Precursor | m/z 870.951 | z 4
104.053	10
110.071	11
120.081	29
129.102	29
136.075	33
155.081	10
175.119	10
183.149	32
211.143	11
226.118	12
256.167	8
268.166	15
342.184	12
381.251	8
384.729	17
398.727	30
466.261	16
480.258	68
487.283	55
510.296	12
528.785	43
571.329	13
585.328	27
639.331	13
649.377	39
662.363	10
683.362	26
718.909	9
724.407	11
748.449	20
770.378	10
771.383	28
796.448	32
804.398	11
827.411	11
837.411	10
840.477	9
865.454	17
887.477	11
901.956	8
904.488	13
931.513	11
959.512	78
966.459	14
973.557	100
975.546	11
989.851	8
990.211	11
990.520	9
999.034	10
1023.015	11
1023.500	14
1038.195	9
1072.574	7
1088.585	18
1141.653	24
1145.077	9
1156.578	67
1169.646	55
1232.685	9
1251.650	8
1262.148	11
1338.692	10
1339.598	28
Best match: FIREHLYPIPGLLEEMGFSYDPQVGAFKAR (0.99)
PTMs: none
Chemical formula: C163H242N40O43S
Calculated mass: 3479.7700 Da
Cleavages seen: 16 of 29
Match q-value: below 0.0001
Source protein: Non-specific serine/threonine protein kinase (Amuc_1769, B2UMN1)
Organism: Akkermansia muciniphila
Labelled peaks: 973.557 [y9], 959.512 [b7], 480.258 [b7++], 1156.578 [y21++], 1169.646 [b9], 487.283 [y9++], 528.785 [b8++], 649.377 [y6], 136.075 [immonium Y], 183.149 [PI-CO internal], 796.448 [b6], 398.727 [b6++], 120.081 [immonium F], 771.383 [y21+++], 585.328 [b9++], 683.362 [b5], 1141.653 [a9], 748.449 [y7], 1088.585 [y10], 268.166 [IPG internal], 966.459 [y17++], 904.488 [b15++], 639.331 [PGLLEE internal], 226.118 [PQ internal], 342.184 [b5++], 510.296 [PGLLE internal], 110.071 [immonium H], 211.143 [PI internal], 931.513 [a7], 1338.692 [y12], 175.119 [y1], 155.081 [PG internal], 104.053 [immonium M], 837.411 [y15++], 662.363 [b11++], 718.909 [b12++], 1251.650 [y11], 381.251 [IPGL internal]

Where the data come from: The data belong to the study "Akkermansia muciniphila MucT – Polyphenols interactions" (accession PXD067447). The sample originates from Akkermansia muciniphila ATCC BAA-835. Sample conditions: strain: MucT (ATCC BAA-835); material: cells; medium: basal medium; treatment: vehicle control; time: 21 h. Proteins were proteolysed with trypsin. How were the spectra acquired? On Orbitrap Exploris 480, using HCD.